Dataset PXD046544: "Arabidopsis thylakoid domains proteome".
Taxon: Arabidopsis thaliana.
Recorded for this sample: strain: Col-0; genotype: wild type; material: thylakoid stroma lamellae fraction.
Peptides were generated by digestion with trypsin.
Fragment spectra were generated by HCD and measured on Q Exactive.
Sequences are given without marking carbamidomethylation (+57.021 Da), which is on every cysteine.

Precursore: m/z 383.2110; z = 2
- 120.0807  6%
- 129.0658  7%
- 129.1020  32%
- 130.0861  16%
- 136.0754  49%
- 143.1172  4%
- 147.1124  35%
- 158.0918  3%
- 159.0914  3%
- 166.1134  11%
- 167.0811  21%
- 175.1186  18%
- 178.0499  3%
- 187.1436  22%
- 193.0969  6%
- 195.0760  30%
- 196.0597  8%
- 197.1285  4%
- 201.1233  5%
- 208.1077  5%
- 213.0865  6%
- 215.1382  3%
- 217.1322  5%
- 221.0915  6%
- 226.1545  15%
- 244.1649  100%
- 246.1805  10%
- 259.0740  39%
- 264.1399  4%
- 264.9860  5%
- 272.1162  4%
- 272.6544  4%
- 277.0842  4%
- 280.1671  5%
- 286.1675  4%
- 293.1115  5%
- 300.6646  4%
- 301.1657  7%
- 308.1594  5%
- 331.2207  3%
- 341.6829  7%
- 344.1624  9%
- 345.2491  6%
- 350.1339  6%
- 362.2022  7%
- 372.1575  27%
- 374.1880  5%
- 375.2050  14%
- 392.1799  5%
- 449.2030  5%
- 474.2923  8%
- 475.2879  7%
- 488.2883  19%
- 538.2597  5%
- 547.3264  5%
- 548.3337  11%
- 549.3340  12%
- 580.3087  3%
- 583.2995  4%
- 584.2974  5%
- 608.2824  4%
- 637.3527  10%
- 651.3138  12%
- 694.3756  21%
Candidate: AGYEVVK
ID confidence: secure, 99%
Molecular formula: C35H56N8O11
Error: +0.8 ppm
Matched intensity: 28%
Observed mass: 764.407 Da
Order not shown by the fragments: none
Fragment ions:
129.0658,b2
129.1020,y1-H2O
130.0861,y1-NH3
136.0754,imm(Y)
147.1124,y1
246.1805,y2
345.2491,y3
350.1339,int. GYE
392.1799,int. YEV
449.2030,int. GYEV
474.2923,y4
637.3527,y5
694.3756,y6